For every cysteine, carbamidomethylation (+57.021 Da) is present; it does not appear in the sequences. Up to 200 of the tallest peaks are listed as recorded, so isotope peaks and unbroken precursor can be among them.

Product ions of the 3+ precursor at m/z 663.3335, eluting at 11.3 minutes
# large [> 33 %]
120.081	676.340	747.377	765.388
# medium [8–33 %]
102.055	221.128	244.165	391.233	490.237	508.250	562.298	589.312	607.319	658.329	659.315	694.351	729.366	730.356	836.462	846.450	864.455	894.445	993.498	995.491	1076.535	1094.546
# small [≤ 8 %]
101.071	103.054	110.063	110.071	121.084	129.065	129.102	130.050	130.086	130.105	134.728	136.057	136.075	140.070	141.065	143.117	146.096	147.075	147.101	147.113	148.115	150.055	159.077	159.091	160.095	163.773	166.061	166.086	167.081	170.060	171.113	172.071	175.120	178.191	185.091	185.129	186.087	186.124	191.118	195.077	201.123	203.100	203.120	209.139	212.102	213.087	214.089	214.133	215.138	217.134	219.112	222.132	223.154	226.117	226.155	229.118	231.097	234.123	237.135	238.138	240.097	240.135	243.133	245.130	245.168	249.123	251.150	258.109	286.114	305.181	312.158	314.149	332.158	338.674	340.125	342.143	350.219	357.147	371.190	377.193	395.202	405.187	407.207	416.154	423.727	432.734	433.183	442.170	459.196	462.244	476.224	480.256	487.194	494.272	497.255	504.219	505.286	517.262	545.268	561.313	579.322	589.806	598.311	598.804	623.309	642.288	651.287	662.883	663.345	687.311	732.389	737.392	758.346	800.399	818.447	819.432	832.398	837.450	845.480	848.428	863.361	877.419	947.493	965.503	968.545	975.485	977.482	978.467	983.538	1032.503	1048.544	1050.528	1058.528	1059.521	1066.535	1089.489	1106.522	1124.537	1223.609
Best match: EQLHVSAVETFANGNFPK, 99%
PTMs: none | Molecular formula: C89H134N24O28 | Monoisotopic mass: 1986.9799 Da | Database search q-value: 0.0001 | Order not shown by the fragments: E1-Q2, G14-N15
Peak identities:
y7: 747.38
y6: 676.34
imm(F): 120.08
b7: 765.39
y2: 244.17
b8: 864.46
y8: 894.45
b10-H2O: 1076.54
b5: 607.32
b9: 993.50
y5: 562.30
y9: 995.49
b4: 508.25
b8-H2O: 846.45
internal TF-CO: 221.13
b10: 1094.55
y7-NH3: 730.36
b5-H2O: 589.31
y3: 391.23
a1: 102.06
b6: 694.35
b4-H2O: 490.24
y6-NH3: 659.32
a8: 836.46
internal ET-H2O: 213.09
y1: 147.11
imm(H): 110.07
y1-H2O: 129.10
b9-H2O: 975.49
y2-H2O: 226.16
internal NGNF: 433.18
y10: 1124.54
a5: 579.32
y10-H2O: 1106.52
internal NGN: 286.11
y8-NH3: 877.42
internal TF: 249.12
a4: 480.26
a7: 737.39
internal FA-CO: 191.12
internal HV: 237.14
b2: 258.11
internal NG: 172.07
internal FA: 219.11
b2-H2O: 240.10
y9-NH3: 978.47
y2 M+1: 245.17
imm(F) M+1: 121.08
internal LH: 251.15
a9: 965.50
b9++: 497.26
y1-NH3: 130.09
internal VE: 229.12
internal HVSA: 395.20
internal ET: 231.10
b8++: 432.73
y9-H2O: 977.48
internal LHV: 350.22
internal AV-CO: 143.12
internal AN: 186.09
internal HV-CO: 209.14
internal LH-CO: 223.15
y5-NH3: 545.27
b3: 371.19
y6++: 338.67
b8-H2O++: 423.73
internal TF-CO M+1: 222.13
y1-H2O M+1: 130.11
internal FP: 245.13
imm(Q): 101.07
internal ET-CO: 203.10
internal AV: 171.11
internal VE-CO: 201.12
y15-H2O++: 800.40
internal FP-CO: 217.13
internal HV M+1: 238.14
internal ET-H2O M+1: 214.09
internal SA-H2O: 141.07
internal SA: 159.08
y11: 1223.61
y1 M+1: 148.12

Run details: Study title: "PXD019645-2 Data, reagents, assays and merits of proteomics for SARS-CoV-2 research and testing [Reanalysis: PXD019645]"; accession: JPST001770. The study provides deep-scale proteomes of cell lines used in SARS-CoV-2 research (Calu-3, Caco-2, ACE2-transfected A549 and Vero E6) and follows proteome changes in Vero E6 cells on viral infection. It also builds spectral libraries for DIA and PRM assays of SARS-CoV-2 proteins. Digestion: trypsin. The spectra were recorded on Orbitrap Fusion Lumos.